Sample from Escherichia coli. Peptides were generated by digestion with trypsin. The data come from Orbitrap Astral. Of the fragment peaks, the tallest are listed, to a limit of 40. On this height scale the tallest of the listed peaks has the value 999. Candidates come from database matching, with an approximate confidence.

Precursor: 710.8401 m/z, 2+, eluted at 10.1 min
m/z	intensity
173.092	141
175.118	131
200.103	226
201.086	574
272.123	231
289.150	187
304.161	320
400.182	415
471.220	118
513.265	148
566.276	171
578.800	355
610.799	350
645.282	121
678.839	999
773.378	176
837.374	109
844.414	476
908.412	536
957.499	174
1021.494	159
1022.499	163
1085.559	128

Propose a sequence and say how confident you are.
AEAQIAKM[Oxidation]EEQ[Deamidated]R [98%]

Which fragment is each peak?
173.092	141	a2
175.118	131	y1
200.103	226	internal AQ
201.086	574	b2
272.123	231	b3
289.150	187	?
304.161	320	y2
400.182	415	b4
471.220	118	?
513.265	148	b5
566.276	171	y9-H2O^2+
578.800	355	y10-CH4SO^2+
610.799	350	y10^2+
645.282	121	y5-CH4SO
678.839	999	precursor-CH4SO^2+
773.378	176	y6-CH4SO
837.374	109	y6
844.414	476	y7-CH4SO
908.412	536	y7
957.499	174	y8-CH4SO
1021.494	159	y8
1022.499	163	y8 iso1
1085.559	128	y9-CH4SO

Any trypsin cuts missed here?
Missed cleavages: 1; C-terminal to K7.

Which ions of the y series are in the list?
y1, y2, y6, y7, y8 and y10.

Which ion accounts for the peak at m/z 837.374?
m/z 837.374 corresponds to y6, i.e. the last 6 residues (KMEEQR), charge 1+.